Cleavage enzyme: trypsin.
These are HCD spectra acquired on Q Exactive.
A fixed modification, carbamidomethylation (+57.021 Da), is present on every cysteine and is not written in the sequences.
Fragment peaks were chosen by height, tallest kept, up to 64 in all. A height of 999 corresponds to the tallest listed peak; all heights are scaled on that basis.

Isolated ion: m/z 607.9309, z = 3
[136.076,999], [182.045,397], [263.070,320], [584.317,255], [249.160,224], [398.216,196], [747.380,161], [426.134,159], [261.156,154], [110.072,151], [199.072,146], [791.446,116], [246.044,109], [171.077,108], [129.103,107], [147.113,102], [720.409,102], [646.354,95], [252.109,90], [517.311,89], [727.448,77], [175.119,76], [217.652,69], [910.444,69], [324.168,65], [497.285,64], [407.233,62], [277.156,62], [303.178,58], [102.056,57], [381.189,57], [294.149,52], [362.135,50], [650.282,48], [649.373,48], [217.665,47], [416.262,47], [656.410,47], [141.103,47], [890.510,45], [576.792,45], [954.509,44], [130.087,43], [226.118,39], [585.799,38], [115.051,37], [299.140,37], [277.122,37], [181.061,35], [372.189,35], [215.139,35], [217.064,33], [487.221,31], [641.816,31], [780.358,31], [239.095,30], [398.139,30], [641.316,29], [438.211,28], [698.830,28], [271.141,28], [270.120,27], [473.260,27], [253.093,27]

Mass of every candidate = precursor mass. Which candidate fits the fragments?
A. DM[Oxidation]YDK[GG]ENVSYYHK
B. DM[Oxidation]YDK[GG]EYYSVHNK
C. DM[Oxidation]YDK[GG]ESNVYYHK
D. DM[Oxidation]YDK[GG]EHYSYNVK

Pick B, DM[Oxidation]YDK[GG]EYYSVHNK.

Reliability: very strong, 99%
Fragment ions: Imm-Y 136.076; b2 263.070; y5 584.317; y3 398.216; y6 747.380; b3 426.134; y2 261.156; Imm-H 110.072; b2-CH4SO 199.072; y1-H2O 129.103; y1 147.113; int HN 252.109; y7 910.444; int SVH 324.168; y4 497.285; Imm-E 102.056; y3-NH3 381.189; b3-CH4SO 362.135; int YDK[GG]E 650.282; y1-NH3 130.087; int K[GG]E 372.189; y9 2+ M+1 641.816; y11 2+ 780.358; a3 398.139; y9 2+ 641.316; int SVHN 438.211; y10 2+ 698.830